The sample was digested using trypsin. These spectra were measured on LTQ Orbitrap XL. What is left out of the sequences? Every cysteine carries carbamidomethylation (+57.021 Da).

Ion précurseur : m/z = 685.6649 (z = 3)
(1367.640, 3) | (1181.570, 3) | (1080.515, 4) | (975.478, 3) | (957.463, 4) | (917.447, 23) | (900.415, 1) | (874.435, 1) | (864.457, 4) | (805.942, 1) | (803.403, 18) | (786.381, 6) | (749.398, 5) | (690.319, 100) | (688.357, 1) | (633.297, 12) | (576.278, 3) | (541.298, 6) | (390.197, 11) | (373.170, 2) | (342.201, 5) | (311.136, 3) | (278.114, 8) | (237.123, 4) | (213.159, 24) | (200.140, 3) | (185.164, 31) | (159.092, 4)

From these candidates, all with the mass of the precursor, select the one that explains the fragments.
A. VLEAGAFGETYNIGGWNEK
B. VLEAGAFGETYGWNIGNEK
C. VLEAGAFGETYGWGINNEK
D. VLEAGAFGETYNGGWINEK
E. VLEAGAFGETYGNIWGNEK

A = VLEAGAFGETYNIGGWNEK.

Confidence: secure
Matched peaks: {"159.092": "imm(W)", "185.164": "a2+", "213.159": "b2+", "278.114": "internal-YN", "342.201": "b3+", "373.170": "y3-NH3+", "390.197": "y3+", "541.298": "b6+", "576.278": "y4+", "633.297": "y5+", "688.357": "b7+", "690.319": "y6+", "786.381": "y7-NH3+", "803.403": "y7+", "874.435": "b9+", "900.415": "y8-NH3+", "917.447": "y8+", "957.463": "b10-H2O+", "975.478": "b10+", "1080.515": "y9+", "1181.570": "y10+", "1367.640": "y12+"}